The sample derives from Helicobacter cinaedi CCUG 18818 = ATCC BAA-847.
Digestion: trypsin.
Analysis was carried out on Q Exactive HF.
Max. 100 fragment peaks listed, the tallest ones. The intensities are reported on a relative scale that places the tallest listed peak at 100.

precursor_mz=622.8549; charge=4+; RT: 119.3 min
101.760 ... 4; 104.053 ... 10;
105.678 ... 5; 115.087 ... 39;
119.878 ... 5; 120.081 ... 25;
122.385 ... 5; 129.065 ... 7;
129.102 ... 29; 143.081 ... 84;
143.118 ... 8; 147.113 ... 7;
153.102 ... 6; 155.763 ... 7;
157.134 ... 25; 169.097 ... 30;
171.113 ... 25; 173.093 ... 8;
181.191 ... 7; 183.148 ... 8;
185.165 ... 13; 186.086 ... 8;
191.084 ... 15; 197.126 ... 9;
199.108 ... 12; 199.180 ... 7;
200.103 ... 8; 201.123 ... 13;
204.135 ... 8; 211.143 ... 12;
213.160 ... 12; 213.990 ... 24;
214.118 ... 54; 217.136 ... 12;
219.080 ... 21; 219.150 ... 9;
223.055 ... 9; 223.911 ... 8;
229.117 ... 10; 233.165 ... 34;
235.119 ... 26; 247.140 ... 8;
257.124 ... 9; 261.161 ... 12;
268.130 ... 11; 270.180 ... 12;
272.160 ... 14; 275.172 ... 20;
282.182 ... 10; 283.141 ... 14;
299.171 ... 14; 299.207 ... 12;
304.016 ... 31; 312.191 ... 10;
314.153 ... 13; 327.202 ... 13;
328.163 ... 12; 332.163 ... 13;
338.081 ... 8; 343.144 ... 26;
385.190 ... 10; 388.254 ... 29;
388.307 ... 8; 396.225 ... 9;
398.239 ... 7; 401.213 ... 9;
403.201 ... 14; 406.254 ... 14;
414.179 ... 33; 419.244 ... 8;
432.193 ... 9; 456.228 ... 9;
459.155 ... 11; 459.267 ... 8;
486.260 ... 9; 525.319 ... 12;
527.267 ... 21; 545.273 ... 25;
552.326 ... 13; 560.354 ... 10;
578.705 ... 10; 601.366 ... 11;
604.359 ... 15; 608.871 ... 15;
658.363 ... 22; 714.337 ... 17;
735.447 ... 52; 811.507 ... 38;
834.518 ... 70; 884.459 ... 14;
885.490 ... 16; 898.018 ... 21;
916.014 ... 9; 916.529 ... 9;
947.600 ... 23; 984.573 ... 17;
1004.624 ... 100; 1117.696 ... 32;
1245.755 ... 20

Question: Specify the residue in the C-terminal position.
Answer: K = lysine.

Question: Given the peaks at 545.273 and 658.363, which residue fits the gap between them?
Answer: The residue mass of leucine or isoleucine (L/I) is 113.084, which matches the gap of 113.090.

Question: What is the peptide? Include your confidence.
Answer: AAALSMIPTSTGAAGAIGLVLPHLAGK
Match confidence: confident, 99%
Alternative assignments: none

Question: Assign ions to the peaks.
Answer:
m/z 147.11: y1+ +K
m/z 204.14: y2+ +G
m/z 275.17: y3+ +A
m/z 388.25: y4+ +L
m/z 525.32: y5+ +H
m/z 735.45: y7+ +LP
m/z 834.52: y8+ +V
m/z 947.60: y9+ +L
m/z 1004.62: y10+ +G
m/z 1117.70: y11+ +I
m/z 1245.76: y13+ +GA
m/z 916.01: y20++
m/z 143.08: b2+ +AA
m/z 214.12: b3+ +A
m/z 327.20: b4+ +L
m/z 545.27: b6+ +SM
m/z 658.36: b7+ +I
m/z 129.10: y1-H2O+
m/z 396.23: b5-H2O+
m/z 527.27: b6-H2O+
m/z 115.09: a2+
m/z 299.21: a4+
m/z 200.10: int(GAA)
m/z 257.12: int(GAAG)
m/z 270.18: int(GLV)
m/z 272.16: int(ALS)
m/z 299.17: int(GAIG)
m/z 312.19: int(IPT)
m/z 314.15: int(LSM-H2O)
m/z 332.16: int(LSM)
m/z 403.20: int(ALSM)
m/z 104.05: imm. M

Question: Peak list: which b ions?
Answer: b2, b3, b4, b6 and b7.

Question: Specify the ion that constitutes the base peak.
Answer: Identity of m/z 1004.624: y10+ - the last 10 residues (GLVLPHLAGK), charge 1+.

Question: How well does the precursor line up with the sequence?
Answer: The calculated m/z equals 622.8544; accordingly, the error equals +0.9 ppm.

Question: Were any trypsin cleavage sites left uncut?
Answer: The peptide contains none.